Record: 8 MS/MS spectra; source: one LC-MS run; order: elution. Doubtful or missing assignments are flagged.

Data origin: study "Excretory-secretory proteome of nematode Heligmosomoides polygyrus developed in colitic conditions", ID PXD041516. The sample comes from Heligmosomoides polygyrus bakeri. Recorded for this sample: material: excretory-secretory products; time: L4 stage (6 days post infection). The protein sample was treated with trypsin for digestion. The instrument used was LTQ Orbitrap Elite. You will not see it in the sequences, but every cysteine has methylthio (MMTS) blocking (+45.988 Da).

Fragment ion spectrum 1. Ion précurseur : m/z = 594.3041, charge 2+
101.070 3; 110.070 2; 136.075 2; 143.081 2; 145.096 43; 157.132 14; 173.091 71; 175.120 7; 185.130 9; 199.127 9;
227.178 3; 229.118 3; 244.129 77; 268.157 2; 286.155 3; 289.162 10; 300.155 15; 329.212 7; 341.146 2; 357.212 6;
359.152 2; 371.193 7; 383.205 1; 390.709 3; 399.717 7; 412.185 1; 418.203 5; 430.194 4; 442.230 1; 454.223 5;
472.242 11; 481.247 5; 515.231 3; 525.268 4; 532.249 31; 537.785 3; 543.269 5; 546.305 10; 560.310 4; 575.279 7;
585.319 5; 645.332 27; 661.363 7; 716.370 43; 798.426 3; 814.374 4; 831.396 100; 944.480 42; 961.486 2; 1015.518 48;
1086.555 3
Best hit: TAALDAINQ(+0.98)NR
Probability: 95%
Precursor mass error: -0.5 ppm; Protein match: Venom allergen/ancylostoma secreted protein-like 1 isoform 4 (G4XWW6); Taxon: Heligmosomoides polygyrus; Measured neutral mass: 1186.594 Da
Fragment assignments:
101.070 3 [?]; 110.070 2 [?]; 136.075 2 [?]; 143.081 2 [AA internal]; 145.096 43 [a2]; 157.132 14 [AL-CO internal]; 173.091 71 [b2]; 175.120 7 [y1]; 185.130 9 [AL internal]; 199.127 9 [?];
227.178 3 [?]; 229.118 3 [LD internal]; 244.129 77 [b3]; 268.157 2 [?]; 286.155 3 [?]; 289.162 10 [y2]; 300.155 15 [ALD internal]; 329.212 7 [?]; 341.146 2 [?]; 357.212 6 [b4];
359.152 2 [?]; 371.193 7 [AALD internal]; 383.205 1 [?]; 390.709 3 [?]; 399.717 7 [?]; 412.185 1 [?]; 418.203 5 [y3]; 430.194 4 [?]; 442.230 1 [?]; 454.223 5 [?];
472.242 11 [b5]; 481.247 5 [?]; 515.231 3 [?]; 525.268 4 [b6-H2O]; 532.249 31 [y4]; 537.785 3 [?]; 543.269 5 [?]; 546.305 10 [?]; 560.310 4 [?]; 575.279 7 [?];
585.319 5 [?]; 645.332 27 [y5]; 661.363 7 [?]; 716.370 43 [y6]; 798.426 3 [?]; 814.374 4 [y7-NH3]; 831.396 100 [y7]; 944.480 42 [y8]; 961.486 2 [?]; 1015.518 48 [y9];
1086.555 3 [y10]

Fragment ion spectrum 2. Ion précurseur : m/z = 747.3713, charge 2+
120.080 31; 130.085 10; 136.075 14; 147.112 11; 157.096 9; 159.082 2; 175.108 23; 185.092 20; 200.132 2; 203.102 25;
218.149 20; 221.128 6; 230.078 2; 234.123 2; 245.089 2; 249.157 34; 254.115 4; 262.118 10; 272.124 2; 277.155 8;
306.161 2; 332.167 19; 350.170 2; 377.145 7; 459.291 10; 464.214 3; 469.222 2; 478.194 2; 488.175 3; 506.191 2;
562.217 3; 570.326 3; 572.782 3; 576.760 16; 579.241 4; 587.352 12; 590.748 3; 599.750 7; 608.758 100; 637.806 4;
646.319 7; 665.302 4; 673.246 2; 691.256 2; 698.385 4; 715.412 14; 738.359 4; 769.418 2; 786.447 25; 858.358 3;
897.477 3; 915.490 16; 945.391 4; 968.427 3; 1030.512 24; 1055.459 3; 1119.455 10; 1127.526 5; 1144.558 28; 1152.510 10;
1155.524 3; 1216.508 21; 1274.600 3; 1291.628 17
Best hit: TTFNDEAQQQLAK
Probability: 90%
Precursor mass error: +8.2 ppm; Measured neutral mass: 1492.728 Da
Fragment assignments:
120.080 31 [imm(F)]; 130.085 10 [y1-NH3]; 136.075 14 [?]; 147.112 11 [y1]; 157.096 9 [?]; 159.082 2 [?]; 175.108 23 [a2]; 185.092 20 [b2-H2O]; 200.132 2 [?]; 203.102 25 [b2];
218.149 20 [y2]; 221.128 6 [?]; 230.078 2 [ND internal]; 234.123 2 [FN-CO internal]; 245.089 2 [?]; 249.157 34 [?]; 254.115 4 [?]; 262.118 10 [FN internal]; 272.124 2 [?]; 277.155 8 [?];
306.161 2 [?]; 332.167 19 [?]; 350.170 2 [b3]; 377.145 7 [FND internal]; 459.291 10 [y4]; 464.214 3 [b4]; 469.222 2 [?]; 478.194 2 [TFND internal]; 488.175 3 [?]; 506.191 2 [FNDE internal];
562.217 3 [b5-NH3]; 570.326 3 [y5-NH3]; 572.782 3 [y10 2+]; 576.760 16 [?]; 579.241 4 [b5]; 587.352 12 [y5]; 590.748 3 [?]; 599.750 7 [?]; 608.758 100 [?]; 637.806 4 [y11-NH3 2+];
646.319 7 [y11 2+]; 665.302 4 [?]; 673.246 2 [?]; 691.256 2 [b6-NH3]; 698.385 4 [y6-NH3]; 715.412 14 [y6]; 738.359 4 [prec-H2O 2+]; 769.418 2 [y7-NH3]; 786.447 25 [y7]; 858.358 3 [?];
897.477 3 [y8-H2O]; 915.490 16 [y8]; 945.391 4 [?]; 968.427 3 [?]; 1030.512 24 [y9]; 1055.459 3 [?]; 1119.455 10 [?]; 1127.526 5 [y10-NH3]; 1144.558 28 [y10]; 1152.510 10 [?];
1155.524 3 [?]; 1216.508 21 [?]; 1274.600 3 [y11-NH3]; 1291.628 17 [y11]

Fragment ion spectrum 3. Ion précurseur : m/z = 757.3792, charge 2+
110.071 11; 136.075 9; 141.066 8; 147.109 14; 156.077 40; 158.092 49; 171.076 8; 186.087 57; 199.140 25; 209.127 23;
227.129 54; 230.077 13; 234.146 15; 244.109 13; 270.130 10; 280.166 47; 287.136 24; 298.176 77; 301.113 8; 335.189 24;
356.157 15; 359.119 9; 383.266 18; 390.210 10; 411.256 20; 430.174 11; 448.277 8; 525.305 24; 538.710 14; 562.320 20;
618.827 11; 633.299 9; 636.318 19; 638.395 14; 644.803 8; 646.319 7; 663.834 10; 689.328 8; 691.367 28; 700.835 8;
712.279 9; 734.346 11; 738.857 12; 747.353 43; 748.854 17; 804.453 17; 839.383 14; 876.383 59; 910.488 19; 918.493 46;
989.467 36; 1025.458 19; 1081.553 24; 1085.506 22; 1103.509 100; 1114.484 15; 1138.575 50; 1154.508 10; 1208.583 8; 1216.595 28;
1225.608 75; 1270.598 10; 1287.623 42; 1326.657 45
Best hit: NATSGYNLENLTSK picked at isotope +2
Probability: 90%
Protein match: FABP domain-containing protein (HPBE_LOCUS7581, A0A183FKC6); Taxon: Heligmosomoides polygyrus; Measured neutral mass: 1512.744 Da (M+2 peak)
Fragment assignments:
110.071 11 [?]; 136.075 9 [imm(Y)]; 141.066 8 [?]; 147.109 14 [?]; 156.077 40 [?]; 158.092 49 [a2]; 171.076 8 [?]; 186.087 57 [b2]; 199.140 25 [?]; 209.127 23 [?];
227.129 54 [?]; 230.077 13 [?]; 234.146 15 [y2]; 244.109 13 [?]; 270.130 10 [?]; 280.166 47 [?]; 287.136 24 [b3]; 298.176 77 [?]; 301.113 8 [?]; 335.189 24 [y3];
356.157 15 [b4-H2O]; 359.119 9 [?]; 383.266 18 [?]; 390.210 10 [?]; 411.256 20 [?]; 430.174 11 [?]; 448.277 8 [y4]; 525.305 24 [?]; 538.710 14 [?]; 562.320 20 [y5];
618.827 11 [?]; 633.299 9 [?]; 636.318 19 [?]; 638.395 14 [?]; 644.803 8 [?]; 646.319 7 [?]; 663.834 10 [y12 2+]; 689.328 8 [?]; 691.367 28 [y6]; 700.835 8 [?];
712.279 9 [?]; 734.346 11 [?]; 738.857 12 [?]; 747.353 43 [?]; 748.854 17 [?]; 804.453 17 [y7]; 839.383 14 [?]; 876.383 59 [?]; 910.488 19 [?]; 918.493 46 [y8];
989.467 36 [?]; 1025.458 19 [?]; 1081.553 24 [y9]; 1085.506 22 [?]; 1103.509 100 [?]; 1114.484 15 [?]; 1138.575 50 [y10]; 1154.508 10 [?]; 1208.583 8 [y11-NH3]; 1216.595 28 [?];
1225.608 75 [y11]; 1270.598 10 [?]; 1287.623 42 [?]; 1326.657 45 [y12]

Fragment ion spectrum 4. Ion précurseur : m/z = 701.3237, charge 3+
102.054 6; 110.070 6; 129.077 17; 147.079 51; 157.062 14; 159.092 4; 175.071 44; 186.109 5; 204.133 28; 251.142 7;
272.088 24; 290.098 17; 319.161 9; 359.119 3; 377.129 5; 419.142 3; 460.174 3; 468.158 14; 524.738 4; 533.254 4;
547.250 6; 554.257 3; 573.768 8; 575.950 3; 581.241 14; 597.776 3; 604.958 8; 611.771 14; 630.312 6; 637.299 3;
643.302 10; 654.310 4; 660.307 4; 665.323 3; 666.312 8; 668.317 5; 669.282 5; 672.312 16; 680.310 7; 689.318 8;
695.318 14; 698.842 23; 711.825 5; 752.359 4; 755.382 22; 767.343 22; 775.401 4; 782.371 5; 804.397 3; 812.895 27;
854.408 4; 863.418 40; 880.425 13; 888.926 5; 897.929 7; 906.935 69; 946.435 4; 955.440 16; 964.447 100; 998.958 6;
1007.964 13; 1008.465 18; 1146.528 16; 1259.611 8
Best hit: none found
Measured neutral mass: 2100.949 Da

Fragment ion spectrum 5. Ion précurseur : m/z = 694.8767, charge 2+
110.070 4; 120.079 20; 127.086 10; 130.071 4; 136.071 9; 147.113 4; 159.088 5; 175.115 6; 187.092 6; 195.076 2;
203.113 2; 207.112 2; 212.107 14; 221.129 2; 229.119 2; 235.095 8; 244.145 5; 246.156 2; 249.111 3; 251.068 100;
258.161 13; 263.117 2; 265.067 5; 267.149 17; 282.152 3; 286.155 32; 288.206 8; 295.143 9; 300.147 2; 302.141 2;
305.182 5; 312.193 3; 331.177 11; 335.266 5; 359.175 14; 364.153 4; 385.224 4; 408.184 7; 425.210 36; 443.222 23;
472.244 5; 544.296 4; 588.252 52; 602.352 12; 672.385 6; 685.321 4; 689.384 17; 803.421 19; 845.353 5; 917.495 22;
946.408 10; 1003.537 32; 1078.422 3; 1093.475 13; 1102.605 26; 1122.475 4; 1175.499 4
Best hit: VWVSIMQQAVAR picked at isotope +1
Probability: 50%
Alternatives: none of these 50%
Measured neutral mass: 1387.739 Da (M+1 peak)
Fragment assignments:
110.070 4 [?]; 120.079 20 [?]; 127.086 10 [?]; 130.071 4 [?]; 136.071 9 [?]; 147.113 4 [?]; 159.088 5 [?]; 175.115 6 [?]; 187.092 6 [?]; 195.076 2 [?];
203.113 2 [?]; 207.112 2 [?]; 212.107 14 [?]; 221.129 2 [?]; 229.119 2 [?]; 235.095 8 [?]; 244.145 5 [?]; 246.156 2 [y2]; 249.111 3 [?]; 251.068 100 [?];
258.161 13 [a2]; 263.117 2 [?]; 265.067 5 [?]; 267.149 17 [?]; 282.152 3 [?]; 286.155 32 [b2]; 288.206 8 [?]; 295.143 9 [?]; 300.147 2 [?]; 302.141 2 [?];
305.182 5 [?]; 312.193 3 [?]; 331.177 11 [?]; 335.266 5 [?]; 359.175 14 [?]; 364.153 4 [?]; 385.224 4 [b3]; 408.184 7 [?]; 425.210 36 [?]; 443.222 23 [?];
472.244 5 [?]; 544.296 4 [?]; 588.252 52 [?]; 602.352 12 [?]; 672.385 6 [y6]; 685.321 4 [?]; 689.384 17 [?]; 803.421 19 [y7]; 845.353 5 [?]; 917.495 22 [?];
946.408 10 [?]; 1003.537 32 [y9]; 1078.422 3 [?]; 1093.475 13 [?]; 1102.605 26 [y10]; 1122.475 4 [?]; 1175.499 4 [?]

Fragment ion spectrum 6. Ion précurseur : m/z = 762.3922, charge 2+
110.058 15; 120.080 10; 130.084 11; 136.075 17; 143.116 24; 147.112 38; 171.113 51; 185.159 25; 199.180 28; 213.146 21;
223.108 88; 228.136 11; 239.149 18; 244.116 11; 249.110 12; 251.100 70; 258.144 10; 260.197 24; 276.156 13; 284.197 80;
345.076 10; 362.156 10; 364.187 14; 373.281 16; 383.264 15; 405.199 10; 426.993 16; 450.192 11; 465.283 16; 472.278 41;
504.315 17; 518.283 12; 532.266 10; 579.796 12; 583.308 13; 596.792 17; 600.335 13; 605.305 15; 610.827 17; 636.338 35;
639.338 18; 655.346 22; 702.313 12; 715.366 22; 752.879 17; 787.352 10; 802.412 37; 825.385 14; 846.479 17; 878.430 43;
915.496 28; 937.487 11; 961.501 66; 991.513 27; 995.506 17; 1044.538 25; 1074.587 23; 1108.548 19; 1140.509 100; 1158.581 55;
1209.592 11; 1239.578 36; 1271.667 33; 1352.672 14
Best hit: SYLNELFHLEEK picked at isotope +2
Probability: 90%
Protein match: Lysosomal Pro-X carboxypeptidase (HPBE_LOCUS470, A0A3P7WN17); Taxon: Heligmosomoides polygyrus; Measured neutral mass: 1522.770 Da (M+2 peak)
Fragment assignments:
110.058 15 [?]; 120.080 10 [imm(F)]; 130.084 11 [y1-NH3]; 136.075 17 [imm(Y)]; 143.116 24 [?]; 147.112 38 [y1]; 171.113 51 [?]; 185.159 25 [?]; 199.180 28 [?]; 213.146 21 [?];
223.108 88 [a2]; 228.136 11 [?]; 239.149 18 [?]; 244.116 11 [?]; 249.110 12 [?]; 251.100 70 [b2]; 258.144 10 [y2-H2O]; 260.197 24 [?]; 276.156 13 [y2]; 284.197 80 [?];
345.076 10 [?]; 362.156 10 [?]; 364.187 14 [b3]; 373.281 16 [?]; 383.264 15 [?]; 405.199 10 [y3]; 426.993 16 [?]; 450.192 11 [?]; 465.283 16 [?]; 472.278 41 [?];
504.315 17 [?]; 518.283 12 [y4]; 532.266 10 [?]; 579.796 12 [y9 2+]; 583.308 13 [?]; 596.792 17 [?]; 600.335 13 [?]; 605.305 15 [?]; 610.827 17 [?]; 636.338 35 [y10 2+];
639.338 18 [?]; 655.346 22 [y5]; 702.313 12 [?]; 715.366 22 [?]; 752.879 17 [?]; 787.352 10 [?]; 802.412 37 [y6]; 825.385 14 [?]; 846.479 17 [?]; 878.430 43 [?];
915.496 28 [y7]; 937.487 11 [?]; 961.501 66 [?]; 991.513 27 [?]; 995.506 17 [?]; 1044.538 25 [y8]; 1074.587 23 [?]; 1108.548 19 [?]; 1140.509 100 [?]; 1158.581 55 [y9];
1209.592 11 [?]; 1239.578 36 [?]; 1271.667 33 [y10]; 1352.672 14 [?]

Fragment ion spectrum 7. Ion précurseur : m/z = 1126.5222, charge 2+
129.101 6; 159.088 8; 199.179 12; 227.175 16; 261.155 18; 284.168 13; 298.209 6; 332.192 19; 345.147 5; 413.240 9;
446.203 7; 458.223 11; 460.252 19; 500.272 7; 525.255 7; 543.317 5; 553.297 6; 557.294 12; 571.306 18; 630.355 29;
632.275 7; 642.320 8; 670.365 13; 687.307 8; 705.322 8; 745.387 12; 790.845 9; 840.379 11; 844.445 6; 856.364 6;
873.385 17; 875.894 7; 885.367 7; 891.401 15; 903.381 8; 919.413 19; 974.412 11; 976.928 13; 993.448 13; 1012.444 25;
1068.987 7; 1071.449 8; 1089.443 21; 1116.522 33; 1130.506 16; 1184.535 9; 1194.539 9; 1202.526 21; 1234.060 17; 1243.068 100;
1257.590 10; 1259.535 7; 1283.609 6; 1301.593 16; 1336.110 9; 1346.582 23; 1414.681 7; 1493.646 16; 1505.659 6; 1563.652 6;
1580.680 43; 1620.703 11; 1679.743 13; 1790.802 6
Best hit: LLADSAVSFSEHCVDGIQANK picked at isotope +2
Probability: 90%
Protein match: fumarate hydratase (HPBE_LOCUS767, A0A183F3M4); Taxon: Heligmosomoides polygyrus; Measured neutral mass: 2251.030 Da (M+2 peak)
Fragment assignments:
129.101 6 [y1-H2O]; 159.088 8 [?]; 199.179 12 [a2]; 227.175 16 [b2]; 261.155 18 [y2]; 284.168 13 [?]; 298.209 6 [b3]; 332.192 19 [y3]; 345.147 5 [?]; 413.240 9 [b4];
446.203 7 [?]; 458.223 11 [?]; 460.252 19 [y4]; 500.272 7 [b5]; 525.255 7 [?]; 543.317 5 [a6]; 553.297 6 [b6-H2O]; 557.294 12 [?]; 571.306 18 [b6]; 630.355 29 [y6];
632.275 7 [?]; 642.320 8 [?]; 670.365 13 [?]; 687.307 8 [?]; 705.322 8 [?]; 745.387 12 [y7]; 790.845 9 [y14 2+]; 840.379 11 [y15 2+]; 844.445 6 [y8]; 856.364 6 [?];
873.385 17 [?]; 875.894 7 [y16 2+]; 885.367 7 [?]; 891.401 15 [?]; 903.381 8 [?]; 919.413 19 [y17 2+]; 974.412 11 [?]; 976.928 13 [y18 2+]; 993.448 13 [y9]; 1012.444 25 [y19 2+];
1068.987 7 [y20 2+]; 1071.449 8 [?]; 1089.443 21 [?]; 1116.522 33 [prec-H2O 2+]; 1130.506 16 [y10]; 1184.535 9 [?]; 1194.539 9 [?]; 1202.526 21 [?]; 1234.060 17 [?]; 1243.068 100 [?];
1257.590 10 [?]; 1259.535 7 [y11]; 1283.609 6 [?]; 1301.593 16 [?]; 1336.110 9 [?]; 1346.582 23 [y12]; 1414.681 7 [?]; 1493.646 16 [y13]; 1505.659 6 [b14]; 1563.652 6 [y14-NH3];
1580.680 43 [y14]; 1620.703 11 [b15]; 1679.743 13 [y15]; 1790.802 6 [b17]

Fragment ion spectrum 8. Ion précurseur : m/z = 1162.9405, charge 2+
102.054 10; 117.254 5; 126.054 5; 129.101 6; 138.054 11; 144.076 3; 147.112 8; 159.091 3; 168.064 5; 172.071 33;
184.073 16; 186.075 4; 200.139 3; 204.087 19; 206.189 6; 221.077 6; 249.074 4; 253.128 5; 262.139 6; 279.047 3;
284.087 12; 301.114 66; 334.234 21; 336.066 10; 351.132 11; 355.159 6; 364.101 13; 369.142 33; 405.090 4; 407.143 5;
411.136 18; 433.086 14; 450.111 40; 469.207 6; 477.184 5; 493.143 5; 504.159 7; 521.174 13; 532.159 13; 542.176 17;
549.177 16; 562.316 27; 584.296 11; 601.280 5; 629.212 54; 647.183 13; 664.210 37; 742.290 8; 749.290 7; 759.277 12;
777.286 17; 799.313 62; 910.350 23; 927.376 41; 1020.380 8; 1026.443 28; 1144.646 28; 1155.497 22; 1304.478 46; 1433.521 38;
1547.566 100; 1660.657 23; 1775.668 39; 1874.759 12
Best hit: NGECVDINECEVQGLSMCDK picked at isotope +1
Probability: 90%
Protein match: EGF-like domain-containing protein (HPBE_LOCUS13416, A0A183FXV5); Taxon: Heligmosomoides polygyrus; Measured neutral mass: 2323.866 Da (M+1 peak)
Fragment assignments:
102.054 10 [imm(E)]; 117.254 5 [?]; 126.054 5 [?]; 129.101 6 [y1-H2O]; 138.054 11 [?]; 144.076 3 [a2]; 147.112 8 [y1]; 159.091 3 [?]; 168.064 5 [?]; 172.071 33 [b2];
184.073 16 [?]; 186.075 4 [?]; 200.139 3 [?]; 204.087 19 [?]; 206.189 6 [?]; 221.077 6 [CV-CO internal]; 249.074 4 [CV internal]; 253.128 5 [?]; 262.139 6 [y2]; 279.047 3 [EC internal];
284.087 12 [b3-NH3]; 301.114 66 [b3]; 334.234 21 [?]; 336.066 10 [GEC internal]; 351.132 11 [?]; 355.159 6 [?]; 364.101 13 [CVD internal]; 369.142 33 [?]; 405.090 4 [?]; 407.143 5 [?];
411.136 18 [y3]; 433.086 14 [b4-NH3]; 450.111 40 [b4]; 469.207 6 [?]; 477.184 5 [CVDI internal]; 493.143 5 [ECVD internal]; 504.159 7 [?]; 521.174 13 [?]; 532.159 13 [b5-NH3]; 542.176 17 [y4];
549.177 16 [b5]; 562.316 27 [?]; 584.296 11 [?]; 601.280 5 [?]; 629.212 54 [y5]; 647.183 13 [b6-NH3]; 664.210 37 [b6]; 742.290 8 [y6]; 749.290 7 [a7]; 759.277 12 [b7-H2O];
777.286 17 [b7]; 799.313 62 [y7]; 910.350 23 [y8-NH3]; 927.376 41 [y8]; 1020.380 8 [b9]; 1026.443 28 [y9]; 1144.646 28 [?]; 1155.497 22 [y10]; 1304.478 46 [y11]; 1433.521 38 [y12];
1547.566 100 [y13]; 1660.657 23 [y14]; 1775.668 39 [y15]; 1874.759 12 [y16]